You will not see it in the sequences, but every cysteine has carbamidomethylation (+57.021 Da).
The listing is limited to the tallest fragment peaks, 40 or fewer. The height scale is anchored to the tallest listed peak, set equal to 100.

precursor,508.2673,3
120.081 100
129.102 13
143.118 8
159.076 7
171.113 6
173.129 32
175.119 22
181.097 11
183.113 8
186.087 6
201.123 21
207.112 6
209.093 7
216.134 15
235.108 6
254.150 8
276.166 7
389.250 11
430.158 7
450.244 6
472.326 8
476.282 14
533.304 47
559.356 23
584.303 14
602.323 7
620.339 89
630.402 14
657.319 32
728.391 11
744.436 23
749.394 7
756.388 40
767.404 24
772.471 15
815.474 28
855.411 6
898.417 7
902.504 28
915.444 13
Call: KVNEGEVFSGSITR
Assignment confidence: 99%
Modified residues: none
Calculated monoisotopic mass: 1521.7787 Da
Intensity explained: 65%
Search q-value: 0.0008
Peak annotations:
120.081	immonium F
173.129	int. SI-CO
175.119	y1
183.113	int. SI-H2O
201.123	int. SI
207.112	int. FS-CO
235.108	int. FS
276.166	y2
389.250	y3
430.158	int. NEGE
476.282	y4
533.304	y5
602.323	y6-H2O
620.339	y6
657.319	b6
728.391	a7
749.394	y7-H2O
756.388	b7
767.404	y7

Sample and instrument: The study examines how naturally resistant marine Synechococcus cyanobacteria resist infection by specialist and generalist cyanophages, and whether resistance acts outside the cell (blocking entry) or inside it (arrest during infection). Proteomics was run on cyanobacterial cultures infected with cyanophages, plus an uninfected culture. Sample conditions: organism: Synechococcus; treatment: cyanophage infection. Digested with trypsin. Instrument = Q Exactive; fragmentation = HCD.